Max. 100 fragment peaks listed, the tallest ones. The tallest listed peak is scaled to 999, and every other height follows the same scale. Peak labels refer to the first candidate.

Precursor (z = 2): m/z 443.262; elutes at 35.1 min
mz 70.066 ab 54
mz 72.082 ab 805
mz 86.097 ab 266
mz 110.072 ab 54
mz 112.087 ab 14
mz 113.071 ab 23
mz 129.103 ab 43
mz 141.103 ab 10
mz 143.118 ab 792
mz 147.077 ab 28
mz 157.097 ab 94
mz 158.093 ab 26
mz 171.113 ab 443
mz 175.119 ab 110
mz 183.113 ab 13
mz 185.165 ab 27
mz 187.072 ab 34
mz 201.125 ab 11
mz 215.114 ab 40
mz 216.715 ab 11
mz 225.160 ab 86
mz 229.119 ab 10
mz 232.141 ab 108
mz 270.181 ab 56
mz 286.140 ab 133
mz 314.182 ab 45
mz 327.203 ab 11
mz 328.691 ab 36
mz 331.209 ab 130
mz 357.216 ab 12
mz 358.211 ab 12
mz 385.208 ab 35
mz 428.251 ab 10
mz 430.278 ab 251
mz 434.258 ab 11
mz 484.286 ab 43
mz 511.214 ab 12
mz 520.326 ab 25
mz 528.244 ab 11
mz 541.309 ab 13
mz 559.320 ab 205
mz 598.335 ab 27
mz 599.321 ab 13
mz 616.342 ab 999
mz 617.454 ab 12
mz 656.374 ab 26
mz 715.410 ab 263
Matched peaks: 175.119 y1; 232.141 y2; 331.209 y3; 430.278 y4; 559.320 y5; 616.342 y6; 715.410 y7; 358.211 y7^2+; 171.113 b2; 270.181 b3; 327.203 b4; 158.093 y1-NH3; 215.114 y2-NH3; 314.182 y3-NH3; 541.309 y5-H2O; 598.335 y6-H2O; 599.321 y6-NH3; 143.118 a2; 434.258 p-H2O^2+; 129.103 VG-CO internal; 157.097 VG internal; 187.072 GE internal; 201.125 EV-CO internal; 229.119 EV internal; 286.140 VGE internal; 385.208 VGEV internal; 72.082 V immonium; 86.097 L/I immonium; 112.087 R-NH3 immonium
Hits: {"GLVGEVVGR": 0.99}
Formula: C38H68N12O12
Theoretical neutral mass: 884.5080 Da
Matched intensity: 91%
Bond coverage: 7 of 8
Protein match: Nucleoside diphosphate kinase (ndk, Q0RPG8)
Protein positions: 18-26
Observed mass: 884.509 Da
Residues whose order the peaks leave open: G1-L2

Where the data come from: Organism of origin: Frankia alni ACN14a. The sample: strain: ACN14a. Protein digestion was performed with trypsin. Data were collected on Q Exactive.